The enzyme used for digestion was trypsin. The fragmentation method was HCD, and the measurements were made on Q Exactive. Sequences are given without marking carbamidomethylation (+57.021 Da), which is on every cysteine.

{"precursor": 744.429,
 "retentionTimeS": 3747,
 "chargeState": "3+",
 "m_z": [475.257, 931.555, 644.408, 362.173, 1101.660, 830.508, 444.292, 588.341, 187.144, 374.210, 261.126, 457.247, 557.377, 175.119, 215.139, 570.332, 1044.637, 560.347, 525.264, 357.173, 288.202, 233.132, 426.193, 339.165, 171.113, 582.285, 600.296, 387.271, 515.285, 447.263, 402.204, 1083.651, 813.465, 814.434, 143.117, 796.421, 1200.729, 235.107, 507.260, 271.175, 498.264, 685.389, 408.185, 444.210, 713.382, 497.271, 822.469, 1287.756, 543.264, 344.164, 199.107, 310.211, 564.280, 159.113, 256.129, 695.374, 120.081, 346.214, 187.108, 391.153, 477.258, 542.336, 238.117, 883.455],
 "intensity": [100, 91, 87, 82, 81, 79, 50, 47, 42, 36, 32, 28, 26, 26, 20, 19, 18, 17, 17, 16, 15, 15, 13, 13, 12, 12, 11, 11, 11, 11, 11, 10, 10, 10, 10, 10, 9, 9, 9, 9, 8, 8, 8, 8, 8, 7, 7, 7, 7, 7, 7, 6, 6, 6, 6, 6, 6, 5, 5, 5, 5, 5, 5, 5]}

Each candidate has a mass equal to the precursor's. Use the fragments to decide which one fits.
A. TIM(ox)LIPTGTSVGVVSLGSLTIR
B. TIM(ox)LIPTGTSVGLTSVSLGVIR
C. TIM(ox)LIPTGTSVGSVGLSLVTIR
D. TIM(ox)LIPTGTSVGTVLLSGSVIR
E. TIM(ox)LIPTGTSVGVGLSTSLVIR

Chosen: B (TIM(ox)LIPTGTSVGLTSVSLGVIR). b and y ions matched: 12 for A, 18 for B, 12 for C, 13 for D and 13 for E.

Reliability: confident, 99%
Ion assignments: b(4) = 475.257, y(9) = 931.555, y(6) = 644.408, b(3) = 362.173, y(11) = 1101.660, y(8) = 830.508, y(4) = 444.292, b(5) = 588.341, a(2) = 187.144, internal-IM(ox)L = 374.210, internal-IM(ox) = 261.126, b(4)-H2O = 457.247, y(5) = 557.377, y(1) = 175.119, b(2) = 215.139, b(5)-H2O = 570.332, y(10) = 1044.637, a(5) = 560.347, internal-PTGT = 357.173, y(2) = 288.202, internal-IM(ox)-CO = 233.132, internal-GL = 171.113, y(3) = 387.271, a(4) = 447.263, y(11)-H2O = 1083.651, y(17)-H2O²⁺ = 813.465, internal-GL-CO = 143.117, y(12) = 1200.729, y(2)-NH3 = 271.175, b(6) = 685.389, internal-PTGTS = 444.210, y(17)²⁺ = 822.469, y(13) = 1287.756, b(3)-H2O = 344.164, internal-PT = 199.107, internal-SV-CO = 159.113, internal-PTG = 256.129, internal-SV = 187.108, internal-PTG-H2O = 238.117